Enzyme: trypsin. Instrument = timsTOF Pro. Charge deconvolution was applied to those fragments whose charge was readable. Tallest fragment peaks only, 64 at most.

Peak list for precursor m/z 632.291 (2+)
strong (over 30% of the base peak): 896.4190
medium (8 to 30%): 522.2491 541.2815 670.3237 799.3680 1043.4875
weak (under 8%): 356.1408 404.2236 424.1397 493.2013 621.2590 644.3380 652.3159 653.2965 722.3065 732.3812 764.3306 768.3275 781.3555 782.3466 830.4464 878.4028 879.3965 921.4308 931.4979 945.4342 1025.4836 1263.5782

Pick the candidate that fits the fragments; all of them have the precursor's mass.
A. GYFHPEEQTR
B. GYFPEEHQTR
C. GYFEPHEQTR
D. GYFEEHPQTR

B: GYFPEEHQTR. b and y ions matched in the spectrum: 4 for A, 7 for B, 5 for C and 4 for D.

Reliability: very high, 99%
Annotated peaks: 404.2236 [y3], 493.2013 [int. PEEH], 522.2491 [y8++], 541.2815 [y4], 621.2590 [int. PEEHQ], 652.3159 [y5-H2O], 653.2965 [y5-NH3], 670.3237 [y5], 722.3065 [int. PEEHQT], 781.3555 [y6-H2O], 782.3466 [y6-NH3], 799.3680 [y6], 878.4028 [y7-H2O], 879.3965 [y7-NH3], 896.4190 [y7], 1025.4836 [y8-H2O], 1043.4875 [y8], 1263.5782 [parent]